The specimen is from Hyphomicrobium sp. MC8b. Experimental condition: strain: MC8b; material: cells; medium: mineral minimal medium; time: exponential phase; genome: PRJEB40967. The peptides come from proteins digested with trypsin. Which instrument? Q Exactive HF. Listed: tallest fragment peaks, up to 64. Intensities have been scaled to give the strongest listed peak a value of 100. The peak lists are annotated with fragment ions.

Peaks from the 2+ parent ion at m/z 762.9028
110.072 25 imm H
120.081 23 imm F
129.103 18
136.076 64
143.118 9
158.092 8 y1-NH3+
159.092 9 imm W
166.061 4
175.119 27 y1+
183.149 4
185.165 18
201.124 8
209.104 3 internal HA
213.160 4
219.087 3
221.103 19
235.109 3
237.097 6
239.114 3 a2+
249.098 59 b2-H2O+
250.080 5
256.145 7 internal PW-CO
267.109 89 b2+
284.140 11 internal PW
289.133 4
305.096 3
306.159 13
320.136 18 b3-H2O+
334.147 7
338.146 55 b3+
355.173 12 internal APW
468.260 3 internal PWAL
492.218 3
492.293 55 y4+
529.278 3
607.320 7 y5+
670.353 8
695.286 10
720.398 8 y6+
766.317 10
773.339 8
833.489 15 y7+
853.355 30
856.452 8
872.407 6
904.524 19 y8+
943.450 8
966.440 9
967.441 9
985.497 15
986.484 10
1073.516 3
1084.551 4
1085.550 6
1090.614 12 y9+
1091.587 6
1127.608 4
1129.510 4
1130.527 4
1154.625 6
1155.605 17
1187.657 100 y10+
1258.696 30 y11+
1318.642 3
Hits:
1) EHAPWALLDFGIR: almost certain, 99%
Modifications: none | Formula: C72H105N19O18 | Theoretical neutral mass: 1523.7885 Da | Intensity explained: 61% | Bond coverage: 9 of 12